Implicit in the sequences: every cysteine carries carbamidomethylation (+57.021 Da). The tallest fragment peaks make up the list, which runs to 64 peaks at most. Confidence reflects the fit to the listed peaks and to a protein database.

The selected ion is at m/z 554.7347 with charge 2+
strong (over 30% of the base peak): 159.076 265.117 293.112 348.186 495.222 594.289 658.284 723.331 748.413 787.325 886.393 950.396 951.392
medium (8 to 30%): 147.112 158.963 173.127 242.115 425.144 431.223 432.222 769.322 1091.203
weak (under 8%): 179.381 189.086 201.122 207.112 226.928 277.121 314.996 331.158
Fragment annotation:
  147.11 y1 +K
  348.19 y3 +NS
  495.22 y4 +M[Oxidation]
  658.28 y5 +Y
  787.33 y6 +E
  950.40 y7 +Y
  159.08 b2 +SA
  331.16 y3-NH3
  431.22 y4-CH4SO
  594.29 y5-CH4SO
  723.33 y6-CH4SO
  769.32 y6-H2O
  886.39 y7-CH4SO
  265.12 internal YE-CO
  293.11 internal YE
  425.14 internal YM[Oxidation]N
Hits:
1) SAYEYM[Oxidation]NSK, 99%
Mods: oxidation on M6
Elemental formula: C47H69N11O18S
Precursor mass error: +0.5 ppm
Intensity explained: 76%
Backbone bonds with an ion: 6 of 8
Organism: Bdellovibrio bacteriovorus
Precursor neutral mass: 1107.455 Da
Order not shown by the fragments: S1-A2, N7-S8

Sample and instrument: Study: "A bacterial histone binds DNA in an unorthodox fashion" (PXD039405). Sample conditions: organism: Bdellovibrio bacteriovorus; material: cells; extract: whole cell extract; method: Q Exactive, HCD, 120 min gradient. The digest was prepared with trypsin. Fragmented using HCD.